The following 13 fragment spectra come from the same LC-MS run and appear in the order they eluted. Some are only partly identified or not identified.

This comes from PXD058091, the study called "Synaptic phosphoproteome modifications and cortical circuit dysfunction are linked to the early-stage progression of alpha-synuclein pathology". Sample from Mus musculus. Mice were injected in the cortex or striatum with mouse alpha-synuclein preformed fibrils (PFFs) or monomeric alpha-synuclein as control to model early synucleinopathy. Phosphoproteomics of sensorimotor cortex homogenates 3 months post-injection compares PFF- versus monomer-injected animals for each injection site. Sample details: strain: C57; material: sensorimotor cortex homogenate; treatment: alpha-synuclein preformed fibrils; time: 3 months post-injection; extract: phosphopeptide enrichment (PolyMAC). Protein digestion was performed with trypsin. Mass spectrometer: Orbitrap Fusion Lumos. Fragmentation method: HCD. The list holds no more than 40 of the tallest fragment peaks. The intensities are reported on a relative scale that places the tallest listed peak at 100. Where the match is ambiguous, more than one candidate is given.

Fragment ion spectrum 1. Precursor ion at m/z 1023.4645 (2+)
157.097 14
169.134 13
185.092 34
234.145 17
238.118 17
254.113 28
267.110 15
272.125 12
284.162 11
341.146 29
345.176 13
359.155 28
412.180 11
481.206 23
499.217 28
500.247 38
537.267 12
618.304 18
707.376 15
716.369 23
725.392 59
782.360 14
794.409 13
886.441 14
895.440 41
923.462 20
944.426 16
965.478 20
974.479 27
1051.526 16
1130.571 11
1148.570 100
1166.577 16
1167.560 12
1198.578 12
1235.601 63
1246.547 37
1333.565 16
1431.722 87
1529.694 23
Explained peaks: 234.145 y2 | 500.247 y4 | 725.392 y6 | 1246.547 y10 | 1333.565 y11 | 1529.694 y13 | 944.426 y17^2 | 345.176 y3-H2O | 707.376 y6-H2O | 794.409 y7-H3PO4 | 923.462 y8-H3PO4 | 1051.526 y9-H3PO4 | 1148.570 y10-H3PO4 | 1235.601 y11-H3PO4 | 618.304 y11-H3PO4^2 | 1431.722 y13-H3PO4 | 716.369 y13-H3PO4^2 | 895.440 y17-H3PO4^2 | 238.118 b3-H2O | 412.180 b5-H2O | 499.217 b6-H2O | 782.360 b9-H2O | 974.479 prec-H3PO4^2 | 157.097 int(PS-CO) | 185.092 int(PS) | 254.113 int(PSS-H2O) | 267.110 int(HE) | 272.125 int(PSS) | 284.162 int(SPV) | 359.155 int(PSSS)
Possible sequences:
1. GTPSSSPVSPQES[Phospho]PKHESK - confident

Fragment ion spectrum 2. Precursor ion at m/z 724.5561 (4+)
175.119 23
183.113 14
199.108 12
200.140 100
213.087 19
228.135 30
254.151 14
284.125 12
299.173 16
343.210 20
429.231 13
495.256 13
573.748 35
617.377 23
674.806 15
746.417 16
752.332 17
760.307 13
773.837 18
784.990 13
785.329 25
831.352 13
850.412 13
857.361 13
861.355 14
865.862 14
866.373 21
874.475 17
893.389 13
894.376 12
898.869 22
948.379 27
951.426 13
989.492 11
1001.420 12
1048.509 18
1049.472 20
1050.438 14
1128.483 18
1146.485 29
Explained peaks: 175.119 y1 | 617.377 y5 | 746.417 y6 | 874.475 y7 | 495.256 y8^2 | 674.806 y11^2 | 228.135 b2 | 299.173 b3 | 429.231 y7-NH3^2 | 773.837 y13-H3PO4^2 | 831.352 y14-H3PO4^2 | 254.151 b5-NH3^2 | 200.140 a2
Possible sequences:
1. NLAKPGVTS[Phospho]TSDS[Phospho]EDEDDQEGEKKR - doubtful
2. NLAKPGVTSTS[Phospho]DS[Phospho]EDEDDQEGEKKR - doubtful
3. NLAKPGVT[Phospho]STSDS[Phospho]EDEDDQEGEKKR - doubtful
4. NLAKPGVTST[Phospho]SDS[Phospho]EDEDDQEGEKKR - doubtful

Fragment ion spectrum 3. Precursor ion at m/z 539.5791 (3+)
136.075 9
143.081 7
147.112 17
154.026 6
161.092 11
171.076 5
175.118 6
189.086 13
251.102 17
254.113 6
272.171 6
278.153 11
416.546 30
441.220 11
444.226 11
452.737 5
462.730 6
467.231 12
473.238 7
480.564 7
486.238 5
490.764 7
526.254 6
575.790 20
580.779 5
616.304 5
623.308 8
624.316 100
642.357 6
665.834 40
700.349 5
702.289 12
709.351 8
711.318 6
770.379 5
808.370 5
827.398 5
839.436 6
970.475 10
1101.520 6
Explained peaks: 147.112 y1 | 278.153 y2 | 711.318 y7 | 808.370 y8 | 526.254 y10^2 | 575.790 y11^2 | 624.316 y12^2 | 416.546 y12^3 | 189.086 b2 | 665.834 y13-H3PO4^2 | 709.351 y14-H3PO4^2 | 171.076 b2-H2O | 161.092 a2
Possible sequences:
1. TST[Phospho]PVRSPGGSTMMK - confident

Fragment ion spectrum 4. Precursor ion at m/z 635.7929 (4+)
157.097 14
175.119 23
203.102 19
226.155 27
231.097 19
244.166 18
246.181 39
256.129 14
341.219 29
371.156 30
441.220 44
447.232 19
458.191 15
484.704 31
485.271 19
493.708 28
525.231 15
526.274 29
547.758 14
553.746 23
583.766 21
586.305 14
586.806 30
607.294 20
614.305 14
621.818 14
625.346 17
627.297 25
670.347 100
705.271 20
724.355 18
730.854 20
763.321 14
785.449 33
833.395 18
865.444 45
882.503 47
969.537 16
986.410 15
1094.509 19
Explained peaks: 246.181 y2 | 785.449 y7 | 882.503 y8 | 969.537 y9 | 485.271 y9^2 | 586.305 y11^2 | 621.818 y12^2 | 670.347 y13^2 | 447.232 y13^3 | 441.220 b4-H3PO4 | 705.271 b6-H3PO4 | 256.129 int(PAS) | 371.156 int(PASD)
Possible sequences:
1. RSS[Phospho]QPS[Phospho]PTTVPASDSPPAKQDVK - tentative
2. RS[Phospho]SQPS[Phospho]PTTVPASDSPPAKQDVK - doubtful

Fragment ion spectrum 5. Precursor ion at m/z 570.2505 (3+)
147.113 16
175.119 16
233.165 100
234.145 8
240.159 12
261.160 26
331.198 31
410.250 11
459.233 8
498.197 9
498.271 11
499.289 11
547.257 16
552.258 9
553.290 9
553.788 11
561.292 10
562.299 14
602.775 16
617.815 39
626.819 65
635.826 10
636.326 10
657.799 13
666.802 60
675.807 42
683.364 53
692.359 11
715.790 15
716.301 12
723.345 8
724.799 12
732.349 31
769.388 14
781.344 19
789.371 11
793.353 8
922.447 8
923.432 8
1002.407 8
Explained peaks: 147.113 y1 | 234.145 y2 | 331.198 y3 | 498.197 y4 | 781.344 y7 | 724.799 y12^2 | 261.160 b2 | 499.289 y5-H3PO4 | 547.257 y10-H3PO4^2 | 675.807 y12-H3PO4^2 | 715.790 y12-H2O^2 | 732.349 y13-H3PO4^2 | 233.165 a2
Possible sequences:
1. FLEQSRS[Phospho]PSVS[Phospho]PSK - tentative
2. FLEQS[Phospho]RSPSVS[Phospho]PSK - doubtful
3. FLEQSRSPS[Phospho]VS[Phospho]PSK - doubtful

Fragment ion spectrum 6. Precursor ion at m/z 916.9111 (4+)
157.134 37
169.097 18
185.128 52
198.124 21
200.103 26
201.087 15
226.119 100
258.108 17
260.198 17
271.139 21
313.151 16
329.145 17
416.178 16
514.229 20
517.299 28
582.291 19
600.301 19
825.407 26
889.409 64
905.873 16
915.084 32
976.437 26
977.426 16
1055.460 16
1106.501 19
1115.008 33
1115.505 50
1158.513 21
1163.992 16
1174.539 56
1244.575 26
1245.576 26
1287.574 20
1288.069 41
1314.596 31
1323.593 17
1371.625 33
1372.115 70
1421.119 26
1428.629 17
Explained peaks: 260.198 y2 | 517.299 y4 | 889.409 y7 | 976.437 y8 | 1174.539 y10 | 1245.576 y11 | 514.229 y13^3 | 1163.992 y20^2 | 185.128 b2 | 600.301 b7 | 825.407 b9 | 1314.596 y12-H3PO4 | 1115.008 y20-H3PO4^2 | 1158.513 y21-H3PO4^2 | 1287.574 y24-H3PO4^2 | 1371.625 y26-H3PO4^2 | 582.291 b7-H2O | 1428.629 b29-NH3^2 | 157.134 a2 | 169.097 int(PA) | 198.124 int(PQ-CO) | 200.103 int(AAG) | 201.087 int(AE) | 226.119 int(PQ) | 258.108 int(QE) | 271.139 int(AAGA) | 313.151 int(SPQ) | 329.145 int(AGAE) | 1115.505 y20-H3PO4^2 M+1 | 1288.069 y24-H3PO4^2 M+1 | 1372.115 y26-H3PO4^2 M+1
Possible sequences:
1. LAAGAESPQPASGNSPSEDDRSKS[Phospho]APTSPC[Carbamidomethyl]DQELK - tentative
2. LAAGAESPQPASGNSPS[Phospho]EDDRSKSAPTSPC[Carbamidomethyl]DQELK - doubtful
3. LAAGAESPQPASGNSPSEDDRS[Phospho]KSAPTSPC[Carbamidomethyl]DQELK - doubtful

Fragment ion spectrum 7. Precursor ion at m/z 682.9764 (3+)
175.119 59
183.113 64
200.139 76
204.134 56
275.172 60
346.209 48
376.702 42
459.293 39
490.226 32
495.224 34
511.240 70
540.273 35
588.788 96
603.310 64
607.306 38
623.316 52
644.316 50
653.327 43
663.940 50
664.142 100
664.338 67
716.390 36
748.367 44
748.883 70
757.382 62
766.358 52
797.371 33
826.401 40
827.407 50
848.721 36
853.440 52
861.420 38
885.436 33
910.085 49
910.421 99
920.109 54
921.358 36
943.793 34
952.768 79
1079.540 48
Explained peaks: 175.119 y1 | 490.226 y4 | 603.310 y5 | 716.390 y6 | 853.440 y7 | 1079.540 y9 | 540.273 y9^2 | 623.316 y11-H3PO4^2 | 861.420 y16-H3PO4^2 | 200.139 a2
Possible sequences:
1. QVNSTSSPS[Phospho]PEHLLAEDR - leaning
2. QVNSTSS[Phospho]PSPEHLLAEDR - doubtful
3. QVNS[Phospho]TSSPSPEHLLAEDR - doubtful

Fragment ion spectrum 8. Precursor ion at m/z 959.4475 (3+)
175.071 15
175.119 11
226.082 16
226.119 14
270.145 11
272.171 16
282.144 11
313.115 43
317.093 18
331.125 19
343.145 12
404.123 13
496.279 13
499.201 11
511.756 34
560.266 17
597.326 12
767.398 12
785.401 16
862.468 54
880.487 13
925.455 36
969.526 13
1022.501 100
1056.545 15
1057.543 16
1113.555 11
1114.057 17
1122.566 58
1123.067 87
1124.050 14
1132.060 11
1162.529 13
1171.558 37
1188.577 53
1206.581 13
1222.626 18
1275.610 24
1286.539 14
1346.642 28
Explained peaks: 175.119 y1 | 272.171 y2 | 925.455 y9 | 1022.501 y10 | 511.756 y10^2 | 1286.539 y12 | 1171.558 y23^2 | 175.071 b2 | 1188.577 y12-H3PO4 | 1275.610 y13-H3PO4 | 1346.642 y14-H3PO4 | 1122.566 y23-H3PO4^2 | 1222.626 y25-H3PO4^2 | 317.093 b3-H2O | 404.123 b4-H2O | 282.144 int(PPS) | 496.279 int(PPSLT) | 597.326 int(PPSLTT) | 1123.067 y23-H3PO4^2 M+1
Possible sequences:
1. SSC[Carbamidomethyl]SLPPSLTTSTLASPS[Phospho]PPSSGHSTPR - leaning
2. SSC[Carbamidomethyl]SLPPSLTTSTLAS[Phospho]PSPPSSGHSTPR - doubtful

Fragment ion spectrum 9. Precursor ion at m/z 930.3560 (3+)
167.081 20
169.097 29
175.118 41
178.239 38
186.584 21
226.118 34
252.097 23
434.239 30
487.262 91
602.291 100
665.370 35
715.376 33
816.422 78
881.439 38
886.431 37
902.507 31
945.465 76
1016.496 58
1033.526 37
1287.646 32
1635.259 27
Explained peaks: 175.118 y1 | 487.262 y5 | 602.291 y6 | 715.376 y7 | 816.422 y8 | 945.465 y9 | 1016.496 y10
Possible sequences:
1. SSC[Carbamidomethyl]SEYS[Phospho]PS[Phospho]PSLDSEAETLDGGPTR - doubtful
2. SSC[Carbamidomethyl]SEYS[Phospho]PSPS[Phospho]LDSEAETLDGGPTR - doubtful
3. S[Phospho]SC[Carbamidomethyl]SEYS[Phospho]PSPSLDSEAETLDGGPTR - doubtful
4. SSC[Carbamidomethyl]S[Phospho]EYS[Phospho]PSPSLDSEAETLDGGPTR - doubtful

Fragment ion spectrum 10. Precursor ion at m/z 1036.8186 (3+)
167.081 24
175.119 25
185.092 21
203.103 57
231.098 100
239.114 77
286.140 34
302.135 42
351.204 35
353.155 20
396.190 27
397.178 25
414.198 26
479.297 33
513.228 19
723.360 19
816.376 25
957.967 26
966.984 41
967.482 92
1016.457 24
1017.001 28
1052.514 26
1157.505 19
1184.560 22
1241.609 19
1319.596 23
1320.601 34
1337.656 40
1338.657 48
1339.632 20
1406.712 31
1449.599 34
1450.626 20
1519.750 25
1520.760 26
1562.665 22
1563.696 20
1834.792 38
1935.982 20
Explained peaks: 351.204 y3 | 479.297 y4 | 723.360 y6 | 1052.514 y9 | 1337.656 y12 | 231.098 b2 | 302.135 b3 | 816.376 b8 | 1519.750 y14-H3PO4 | 966.984 y19-H3PO4^2 | 513.228 b5-H2O | 203.103 a2 | 286.140 int(GLD) | 414.198 int(QGLD) | 967.482 y19-H3PO4^2 M+1 | 1338.657 y12 M+1 | 1520.760 y14-H3PO4 M+1
Possible sequences:
1. TEATQGLDYVPSAGTIS[Phospho]PTSSLEEDKGFK - leaning
2. TEATQGLDYVPS[Phospho]AGTISPTSSLEEDKGFK - doubtful

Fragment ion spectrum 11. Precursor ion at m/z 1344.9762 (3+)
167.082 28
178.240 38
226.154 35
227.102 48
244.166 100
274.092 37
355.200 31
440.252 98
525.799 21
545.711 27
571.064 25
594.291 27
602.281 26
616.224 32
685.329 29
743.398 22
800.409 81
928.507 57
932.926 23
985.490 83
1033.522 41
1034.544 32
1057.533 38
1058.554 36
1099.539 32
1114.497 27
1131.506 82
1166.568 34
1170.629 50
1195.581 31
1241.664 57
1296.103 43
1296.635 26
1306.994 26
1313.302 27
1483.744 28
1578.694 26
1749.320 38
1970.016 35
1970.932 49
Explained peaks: 244.166 y2 | 743.398 y6 | 800.409 y7 | 928.507 y8 | 1057.533 y9 | 1170.629 y10 | 1241.664 y11 | 1970.016 y17 | 985.490 y17^2 | 1131.506 b10 | 226.154 y2-H2O | 355.200 y3-NH3 | 440.252 b4-H3PO4 | 1033.522 b10-H3PO4 | 1114.497 b10-NH3 | 227.102 int(PE) | 594.291 int(PPPSTN) | 602.281 int(PFLED) | 616.224 int(PEMEE)
Possible sequences:
1. KLES[Phospho]PPPSTNPFLEDETTPEMEELALEKGELEQPK - leaning
2. KLESPPPS[Phospho]TNPFLEDETTPEMEELALEKGELEQPK - doubtful

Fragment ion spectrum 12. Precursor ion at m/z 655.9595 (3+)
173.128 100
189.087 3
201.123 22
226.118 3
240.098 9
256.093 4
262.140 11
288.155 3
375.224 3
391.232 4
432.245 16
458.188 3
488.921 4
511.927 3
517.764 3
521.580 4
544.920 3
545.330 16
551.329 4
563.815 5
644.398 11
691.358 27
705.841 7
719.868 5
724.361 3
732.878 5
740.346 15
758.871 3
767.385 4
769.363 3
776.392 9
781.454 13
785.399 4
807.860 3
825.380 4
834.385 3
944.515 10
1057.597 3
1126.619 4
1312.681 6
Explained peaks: 262.140 y2 | 375.224 y3 | 432.245 y4 | 545.330 y5 | 644.398 y6 | 781.454 y7 | 391.232 y7^2 | 944.515 y8 | 1057.597 y9 | 705.841 y12^2 | 201.123 b2 | 288.155 b3 | 1126.619 y10-H3PO4 | 563.815 y10-H3PO4^2 | 1312.681 y12-H3PO4 | 740.346 y13-H3PO4^2 | 834.385 y15-H3PO4^2 | 173.128 a2 | 189.087 int(ST)
Possible sequences:
1. SLSTS[Phospho]GES[Phospho]LYHVLGLDK - fairly confident

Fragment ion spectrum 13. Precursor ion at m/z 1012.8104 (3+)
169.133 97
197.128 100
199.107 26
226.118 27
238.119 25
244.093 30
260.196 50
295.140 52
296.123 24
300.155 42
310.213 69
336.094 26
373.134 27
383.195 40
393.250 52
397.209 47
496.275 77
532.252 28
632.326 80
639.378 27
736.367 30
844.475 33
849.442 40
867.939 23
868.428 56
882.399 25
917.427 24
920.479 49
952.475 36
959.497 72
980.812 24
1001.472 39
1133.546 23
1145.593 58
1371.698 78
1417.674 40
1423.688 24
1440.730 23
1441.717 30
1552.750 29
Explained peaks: 260.196 y2 | 632.326 y5 | 844.475 y7 | 959.497 y8 | 1145.593 y10 | 1371.698 y12 | 882.399 y15^2 | 300.155 b3 | 397.209 b4 | 496.275 b5 | 1440.730 y13-H3PO4 | 310.213 int(LPV) | 336.094 int(PAS[Phospho]) | 373.134 int(NEE)
Possible sequences:
1. ADLPVITIDPAS[Phospho]PQS[Phospho]PESVDLVNEELK - leaning
2. ADLPVIT[Phospho]IDPASPQS[Phospho]PESVDLVNEELK - doubtful